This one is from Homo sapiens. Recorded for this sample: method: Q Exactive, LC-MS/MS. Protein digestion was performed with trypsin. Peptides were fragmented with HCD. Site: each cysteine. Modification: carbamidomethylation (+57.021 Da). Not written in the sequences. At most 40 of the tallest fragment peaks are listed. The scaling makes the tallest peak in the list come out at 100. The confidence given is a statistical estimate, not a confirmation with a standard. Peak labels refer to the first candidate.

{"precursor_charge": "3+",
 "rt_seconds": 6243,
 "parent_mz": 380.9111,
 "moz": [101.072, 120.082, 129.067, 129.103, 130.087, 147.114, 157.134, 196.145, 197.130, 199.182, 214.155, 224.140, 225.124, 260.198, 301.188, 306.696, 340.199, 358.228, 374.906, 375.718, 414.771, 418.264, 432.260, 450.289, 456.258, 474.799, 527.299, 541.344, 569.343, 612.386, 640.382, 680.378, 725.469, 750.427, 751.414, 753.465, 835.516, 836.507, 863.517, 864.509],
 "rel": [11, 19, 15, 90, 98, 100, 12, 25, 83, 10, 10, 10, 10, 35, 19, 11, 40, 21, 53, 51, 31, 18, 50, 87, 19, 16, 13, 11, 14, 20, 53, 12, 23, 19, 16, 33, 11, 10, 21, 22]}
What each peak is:
| m/z | ion |
|---|---|
| 147.114 | y1 +K |
| 260.198 | y2 +L |
| 358.228 | y6++ |
| 414.771 | y7++ +L |
| 450.289 | y8++ +A |
| 129.103 | y1-H2O |
| 130.087 | y1-NH3 |
| 224.140 | b2-H2O |
| 225.124 | b2-NH3 |
| 680.378 | b6-NH3 |
| 340.199 | b6-H2O++ |
| 750.427 | b7-H2O |
| 751.414 | b7-NH3 |
| 375.718 | b7-H2O++ |
| 863.517 | b8-H2O |
| 432.260 | b8-H2O++ |
| 101.072 | a1 |
| 214.155 | a2 |
| 374.906 | prec-H2O+++ |
| 456.258 | int(ALRD) |
Interpretation: QLALRDALLK
Reliability: 0.99
PTMs: none; Matched intensity: 64%; Protein's organism: Homo sapiens